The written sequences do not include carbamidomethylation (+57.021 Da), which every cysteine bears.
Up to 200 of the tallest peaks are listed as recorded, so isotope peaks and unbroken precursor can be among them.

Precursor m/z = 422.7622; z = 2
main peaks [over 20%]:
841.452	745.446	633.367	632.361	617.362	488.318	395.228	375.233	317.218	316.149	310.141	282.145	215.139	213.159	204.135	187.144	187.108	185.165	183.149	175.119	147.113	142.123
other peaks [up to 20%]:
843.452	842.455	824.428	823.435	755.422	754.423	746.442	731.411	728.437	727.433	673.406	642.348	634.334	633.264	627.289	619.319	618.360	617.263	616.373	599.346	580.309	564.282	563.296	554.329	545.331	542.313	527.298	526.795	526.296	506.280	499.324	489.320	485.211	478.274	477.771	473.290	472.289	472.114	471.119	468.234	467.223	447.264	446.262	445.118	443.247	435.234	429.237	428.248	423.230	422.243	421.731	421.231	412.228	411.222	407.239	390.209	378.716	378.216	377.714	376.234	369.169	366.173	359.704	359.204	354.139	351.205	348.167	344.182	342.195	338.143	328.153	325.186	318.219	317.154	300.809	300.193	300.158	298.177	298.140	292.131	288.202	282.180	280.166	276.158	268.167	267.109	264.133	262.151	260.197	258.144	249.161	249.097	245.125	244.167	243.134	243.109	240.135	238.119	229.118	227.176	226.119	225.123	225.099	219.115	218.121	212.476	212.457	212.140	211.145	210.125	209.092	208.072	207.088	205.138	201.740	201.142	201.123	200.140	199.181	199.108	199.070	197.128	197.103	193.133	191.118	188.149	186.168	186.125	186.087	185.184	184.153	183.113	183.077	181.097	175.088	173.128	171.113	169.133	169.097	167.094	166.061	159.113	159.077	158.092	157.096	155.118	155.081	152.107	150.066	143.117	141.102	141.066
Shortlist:
1) VLSVELGK, very high, 99%
Modifications: none; Chemical formula: C38H69N9O12; Calculated monoisotopic mass: 843.5066 Da; Error: +3.9 ppm; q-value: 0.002; Source protein: Acyl-CoA (8-3)-desaturase (Fads1, Q920R3); Position in protein: 247-254; Protein's organism: Rattus norvegicus; Order not shown by the fragments: none
Labelled peaks: 147.113 [y(1)] | 204.135 [y(2)] | 317.218 [y(3)] | 446.262 [y(4)] | 545.331 [y(5)] | 632.361 [y(6)] | 745.446 [y(7)] | 213.159 [b(2)] | 300.193 [b(3)] | 186.125 [y(2)-18] | 187.108 [y(2)-17] | 428.248 [y(4)-18] | 429.237 [y(4)-17] | 727.433 [y(7)-18] | 282.180 [b(3)-18] | 185.165 [a(2)] | 282.145 [internal ELG-18] | 298.140 [internal SVE-18] | 300.158 [internal ELG] | 316.149 [internal SVE] | 205.138 [y(2) iso1] | 317.154 [internal SVE iso1] | 318.219 [y(3) iso1] | 447.264 [y(4) iso1] | 633.367 [y(6) iso1] | 728.437 [y(7)-18 iso1] | 746.442 [y(7) iso1]
Likely interfering peptide: LTPLSHEIISR (3+), giving 175.119 [y(1)] | 215.139 [b(2)] | 262.151 [y(2)] | 375.233 [y(3)] | 488.318 [y(4)] | 617.362 [y(5)] | 754.423 [y(6)] | 841.452 [y(7)]

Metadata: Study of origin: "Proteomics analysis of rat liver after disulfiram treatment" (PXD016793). Organism: Rattus norvegicus. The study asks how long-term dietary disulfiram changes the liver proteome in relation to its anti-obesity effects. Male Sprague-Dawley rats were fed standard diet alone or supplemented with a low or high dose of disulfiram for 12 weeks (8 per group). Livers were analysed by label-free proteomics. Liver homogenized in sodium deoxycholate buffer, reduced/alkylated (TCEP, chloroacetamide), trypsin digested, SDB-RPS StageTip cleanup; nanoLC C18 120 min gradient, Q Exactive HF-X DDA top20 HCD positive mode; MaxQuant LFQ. Experimental condition: strain: Sprague-Dawley; material: liver; treatment: disulfiram; dose: 100 mg/kg body weight; medium: standard diet; time: 12 weeks. Proteins were digested with trypsin. Peptides were fragmented with HCD.